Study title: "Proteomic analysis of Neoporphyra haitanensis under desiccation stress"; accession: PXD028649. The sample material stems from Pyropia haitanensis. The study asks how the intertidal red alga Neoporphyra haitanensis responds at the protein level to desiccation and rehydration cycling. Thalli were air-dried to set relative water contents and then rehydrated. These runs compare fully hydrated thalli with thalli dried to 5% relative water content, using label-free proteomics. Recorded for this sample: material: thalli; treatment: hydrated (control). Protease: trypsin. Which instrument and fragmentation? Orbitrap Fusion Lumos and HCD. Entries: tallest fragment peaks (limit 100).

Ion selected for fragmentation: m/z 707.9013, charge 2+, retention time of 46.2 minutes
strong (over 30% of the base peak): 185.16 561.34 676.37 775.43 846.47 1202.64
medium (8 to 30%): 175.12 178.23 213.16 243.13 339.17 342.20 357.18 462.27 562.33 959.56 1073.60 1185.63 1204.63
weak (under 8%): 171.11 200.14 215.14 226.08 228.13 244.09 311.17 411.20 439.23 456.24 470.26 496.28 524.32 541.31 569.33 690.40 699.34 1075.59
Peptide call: VLENLAVDVSSIR [0.99]
Formula: C61H107N17O21; Intensity explained: 78%; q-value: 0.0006; Order not shown by the fragments: V1-L2, S10-I12
Annotated peaks:
ion	m/z
int. AV	171.11
y1	175.12
a2	185.16
int. NL-CO	200.14
b2	213.16
int. LE-CO	215.14
int. EN-H2O	226.08
int. NL	228.13
int. LE	243.13
int. EN	244.09
b3	342.20
b4	456.24
y4	462.27
int. LENL	470.26
y5	561.34
b5	569.33
y6	676.37
y7	775.43
y8	846.47
y9	959.56
y10	1073.60
y11	1202.64